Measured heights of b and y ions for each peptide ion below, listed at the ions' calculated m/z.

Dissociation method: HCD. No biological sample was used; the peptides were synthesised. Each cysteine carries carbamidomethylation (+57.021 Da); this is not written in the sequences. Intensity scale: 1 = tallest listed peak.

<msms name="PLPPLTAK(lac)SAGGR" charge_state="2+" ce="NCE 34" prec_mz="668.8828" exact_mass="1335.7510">
<mz>175.119 211.144 289.162 308.197 360.199 447.231 515.288 563.814 647.347 718.384 819.432 932.516 1029.569 1126.621</mz>
<abundance>0.143 0.126 0.013 0.050 0.019 0.041 0.180 1.000 0.056 0.078 0.180 0.102 0.324 0.182</abundance>
<annotation>"y1" "b2" "y3" "b3" "y4" "y5" "y10++" "y11++" "y6" "y7" "y8" "y9" "y10" "y11"</annotation>
</msms>

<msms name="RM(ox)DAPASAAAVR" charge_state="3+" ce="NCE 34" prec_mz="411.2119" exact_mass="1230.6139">
<mz>175.119 210.089 245.608 274.187 294.134 304.144 345.224 416.262 419.171 487.299 490.208 574.331 645.368 658.298 742.421 745.330</mz>
<abundance>0.602 0.055 0.088 0.049 0.063 0.046 0.281 0.750 0.686 0.343 1.000 0.477 0.196 0.168 0.067 0.084</abundance>
<annotation>"y1" "b3++" "b4++" "y2" "b5++" "b2" "y3" "y4" "b3" "y5" "b4" "y6" "y7" "b6" "y8" "b7"</annotation>
</msms>

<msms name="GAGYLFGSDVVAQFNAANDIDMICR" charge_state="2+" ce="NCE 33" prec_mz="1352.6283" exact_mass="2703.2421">
<mz>175.119 186.087 335.150 349.151 448.234 462.235 579.274 609.303 694.301 807.385 922.412 967.452 1036.455 1107.492 1178.529 1292.572 1439.641 1567.699 1638.736 1737.805 1836.873</mz>
<abundance>0.496 0.137 0.274 0.261 0.157 0.261 0.814 0.130 0.302 0.521 0.175 0.126 0.197 0.545 0.480 0.423 0.558 0.464 1.000 0.503 0.283</abundance>
<annotation>"y1" "b3" "y2" "b4" "y3" "b5" "y4" "b6" "y5" "y6" "y7" "b10" "y8" "y9" "y10" "y11" "y12" "y13" "y14" "y15" "y16"</annotation>
</msms>